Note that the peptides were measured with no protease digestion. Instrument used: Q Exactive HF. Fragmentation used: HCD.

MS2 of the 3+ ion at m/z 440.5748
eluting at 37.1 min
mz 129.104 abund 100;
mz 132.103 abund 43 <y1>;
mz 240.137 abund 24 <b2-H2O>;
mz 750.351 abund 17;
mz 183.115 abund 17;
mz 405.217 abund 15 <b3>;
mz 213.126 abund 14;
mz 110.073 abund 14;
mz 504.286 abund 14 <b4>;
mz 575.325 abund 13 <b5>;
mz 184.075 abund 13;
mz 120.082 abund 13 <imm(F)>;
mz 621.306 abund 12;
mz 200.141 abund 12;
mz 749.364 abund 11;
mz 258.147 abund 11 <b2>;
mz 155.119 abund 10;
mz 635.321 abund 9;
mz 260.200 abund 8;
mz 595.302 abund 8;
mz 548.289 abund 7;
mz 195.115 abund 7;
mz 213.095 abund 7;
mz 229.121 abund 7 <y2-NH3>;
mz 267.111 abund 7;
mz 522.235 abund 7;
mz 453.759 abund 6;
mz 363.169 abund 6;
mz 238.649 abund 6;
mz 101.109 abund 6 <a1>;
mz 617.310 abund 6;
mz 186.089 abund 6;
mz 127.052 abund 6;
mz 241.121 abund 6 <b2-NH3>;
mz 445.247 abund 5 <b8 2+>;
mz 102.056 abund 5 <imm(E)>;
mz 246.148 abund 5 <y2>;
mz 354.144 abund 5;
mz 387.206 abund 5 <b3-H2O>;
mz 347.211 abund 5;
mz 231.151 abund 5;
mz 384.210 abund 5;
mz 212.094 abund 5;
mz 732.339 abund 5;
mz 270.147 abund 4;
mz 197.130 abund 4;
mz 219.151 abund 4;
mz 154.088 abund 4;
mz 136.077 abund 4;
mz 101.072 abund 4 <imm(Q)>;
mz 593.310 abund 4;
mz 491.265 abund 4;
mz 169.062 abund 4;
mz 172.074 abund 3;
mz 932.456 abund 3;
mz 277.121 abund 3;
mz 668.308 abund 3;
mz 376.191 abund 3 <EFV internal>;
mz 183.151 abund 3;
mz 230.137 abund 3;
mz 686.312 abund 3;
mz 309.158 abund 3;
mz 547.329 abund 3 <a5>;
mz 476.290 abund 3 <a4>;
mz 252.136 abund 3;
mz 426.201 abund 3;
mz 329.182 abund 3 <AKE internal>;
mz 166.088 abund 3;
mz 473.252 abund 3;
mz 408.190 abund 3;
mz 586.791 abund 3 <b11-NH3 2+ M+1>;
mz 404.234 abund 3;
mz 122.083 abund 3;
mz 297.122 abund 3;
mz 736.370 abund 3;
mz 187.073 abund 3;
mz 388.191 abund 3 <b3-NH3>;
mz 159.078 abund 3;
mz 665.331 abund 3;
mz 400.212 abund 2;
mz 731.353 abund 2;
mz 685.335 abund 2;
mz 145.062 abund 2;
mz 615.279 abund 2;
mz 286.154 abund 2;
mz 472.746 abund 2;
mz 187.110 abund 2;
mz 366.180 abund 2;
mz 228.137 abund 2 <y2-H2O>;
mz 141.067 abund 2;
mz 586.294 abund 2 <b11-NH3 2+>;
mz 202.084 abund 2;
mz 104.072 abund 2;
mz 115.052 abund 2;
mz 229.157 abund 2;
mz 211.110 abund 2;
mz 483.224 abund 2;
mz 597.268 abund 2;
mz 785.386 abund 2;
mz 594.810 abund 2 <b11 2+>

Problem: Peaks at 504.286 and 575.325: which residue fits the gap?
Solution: A difference of 71.039 is observed; it matches alanine (A), residue mass 71.037.

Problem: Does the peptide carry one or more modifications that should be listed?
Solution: The answer is no.

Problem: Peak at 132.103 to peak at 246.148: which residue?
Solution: The gap comes to 114.045. The residue that fits is asparagine (N), residue mass 114.043.

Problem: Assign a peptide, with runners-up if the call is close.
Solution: KEFVAKEGQGNL
Posterior probability: 0.99

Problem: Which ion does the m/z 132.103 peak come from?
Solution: The signal at m/z 132.103 is annotated y1: the last residue (L), charge 1+.